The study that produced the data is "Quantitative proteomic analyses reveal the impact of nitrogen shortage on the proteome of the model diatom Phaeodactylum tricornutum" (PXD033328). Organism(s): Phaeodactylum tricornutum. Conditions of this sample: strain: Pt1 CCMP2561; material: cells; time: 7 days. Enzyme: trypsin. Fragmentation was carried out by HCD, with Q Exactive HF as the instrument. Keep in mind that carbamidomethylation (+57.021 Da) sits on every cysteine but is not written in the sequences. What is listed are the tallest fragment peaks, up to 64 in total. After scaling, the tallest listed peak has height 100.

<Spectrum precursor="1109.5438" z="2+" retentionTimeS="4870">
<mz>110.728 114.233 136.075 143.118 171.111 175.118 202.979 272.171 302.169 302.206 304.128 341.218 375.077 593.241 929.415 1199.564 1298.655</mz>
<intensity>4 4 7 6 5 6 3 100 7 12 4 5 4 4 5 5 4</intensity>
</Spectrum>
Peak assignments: [(136.08, "Imm-Y"), (143.12, "a2"), (171.11, "b2"), (175.12, "y1"), (272.17, "y2"), (341.22, "b4"), (1199.56, "y10"), (1298.66, "y11")]
Best match: GILGYTEDAVVSQDFVHDPR, probability 90%
Modifications: none
Monoisotopic mass: 2217.0702 Da
Mass error: +1.3 ppm
Backbone bonds with an ion: 6 of 19
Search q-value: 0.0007
Taxon: Phaeodactylum tricornutum
Observed mass: 2217.073 Da